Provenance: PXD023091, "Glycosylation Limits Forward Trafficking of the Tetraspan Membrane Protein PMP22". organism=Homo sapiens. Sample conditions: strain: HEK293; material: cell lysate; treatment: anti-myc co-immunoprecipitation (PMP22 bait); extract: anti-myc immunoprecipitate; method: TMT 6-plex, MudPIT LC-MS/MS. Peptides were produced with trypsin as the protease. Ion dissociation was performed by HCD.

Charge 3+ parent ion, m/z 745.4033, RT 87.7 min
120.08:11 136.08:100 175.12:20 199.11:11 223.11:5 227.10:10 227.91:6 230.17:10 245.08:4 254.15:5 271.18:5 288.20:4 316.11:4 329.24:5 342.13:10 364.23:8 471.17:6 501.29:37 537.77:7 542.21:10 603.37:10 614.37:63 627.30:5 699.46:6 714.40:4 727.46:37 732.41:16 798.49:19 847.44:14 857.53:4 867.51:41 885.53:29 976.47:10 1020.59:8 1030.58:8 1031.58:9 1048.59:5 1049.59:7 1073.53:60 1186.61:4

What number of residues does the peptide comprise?
The peptide is 18 residues long.

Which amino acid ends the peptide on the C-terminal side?
R (arginine).

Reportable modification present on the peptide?
Yes. The peptide carries the following: a TMT 6/10/11-plex tag on the N-terminus.

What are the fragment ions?
175.12: y1 +R
288.20: y2 +L
603.37: y5 +ALM
732.41: y6 +E
847.44: y7 +D
976.47: y8 +E
1073.53: y9 +P
1186.61: y10 +I
329.24: b1 +(tmt)-V
501.29: b3 +GD
614.37: b4 +L
727.46: b5 +L
798.49: b6 +A
885.53: b7 +S
1048.59: b8 +Y
271.18: y2-NH3
714.40: y6-H2O
867.51: b7-H2O
1030.58: b8-H2O
699.46: a5
857.53: a7
1020.59: a8
199.11: int. PE-CO
227.10: int. PE
245.08: int. ED
316.11: int. DEA
342.13: int. PED
471.17: int. PEDE
542.21: int. PEDEA
136.08: immonium Y
230.17: cleaved tag
1031.58: b8-H2O isotope
1049.59: b8 isotope

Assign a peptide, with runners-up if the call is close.
(tmt)-VGDLLASYIPEDEALMLR [0.99]

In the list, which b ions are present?
b1, b3, b4, b5, b6, b7 and b8.

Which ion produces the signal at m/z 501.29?
m/z: 501.29 | Ion: b3 | Description: the first 3 residues (VGD), charge 1+